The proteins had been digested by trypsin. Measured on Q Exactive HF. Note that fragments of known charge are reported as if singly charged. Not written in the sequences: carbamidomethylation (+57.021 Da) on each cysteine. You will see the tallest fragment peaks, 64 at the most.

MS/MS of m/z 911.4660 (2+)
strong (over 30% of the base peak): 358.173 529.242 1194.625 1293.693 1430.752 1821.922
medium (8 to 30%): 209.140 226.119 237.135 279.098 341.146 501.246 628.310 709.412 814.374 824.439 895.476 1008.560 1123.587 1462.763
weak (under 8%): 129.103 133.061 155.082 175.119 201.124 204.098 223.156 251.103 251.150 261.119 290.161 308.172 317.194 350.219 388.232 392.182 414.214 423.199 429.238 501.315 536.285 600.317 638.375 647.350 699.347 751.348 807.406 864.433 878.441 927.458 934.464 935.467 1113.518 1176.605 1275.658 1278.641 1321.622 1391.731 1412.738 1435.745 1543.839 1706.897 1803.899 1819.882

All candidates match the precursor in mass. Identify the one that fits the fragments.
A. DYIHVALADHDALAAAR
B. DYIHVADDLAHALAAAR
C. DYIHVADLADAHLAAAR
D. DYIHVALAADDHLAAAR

Option: C; peptide: DYIHVADLADAHLAAAR. Matching b and y ions: 18 for A, 21 for B, 25 for C and 18 for D.

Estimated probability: 99%
Ion assignments: 1194.625 (y12), 1430.752 (y14), 529.242 (b4), 1293.693 (y13), 1821.922 (parent), 709.412 (y7), 1123.587 (y11), 1008.560 (y10), 628.310 (b5), 895.476 (y9), 237.135 (HV internal), 501.246 (a4), 209.140 (HV-CO internal), 279.098 (b2), 814.374 (b7), 824.439 (y8), 600.317 (a5), 699.347 (b6), 251.103 (a2), 175.119 (y1), 423.199 (HVAD internal), 638.375 (y6), 388.232 (y4), 1543.839 (y15), 251.150 (IH internal), 501.315 (y5), 1176.605 (y12-H2O), 414.214 (YIH internal), 317.194 (y3), 350.219 (IHV internal), 1706.897 (y16), 308.172 (HVA internal), 647.350 (y13^2), 223.156 (IH-CO internal), 1113.518 (b10), 927.458 (b8), 392.182 (b3), 1321.622 (b12), 1412.738 (y14-H2O), 807.406 (y8-NH3)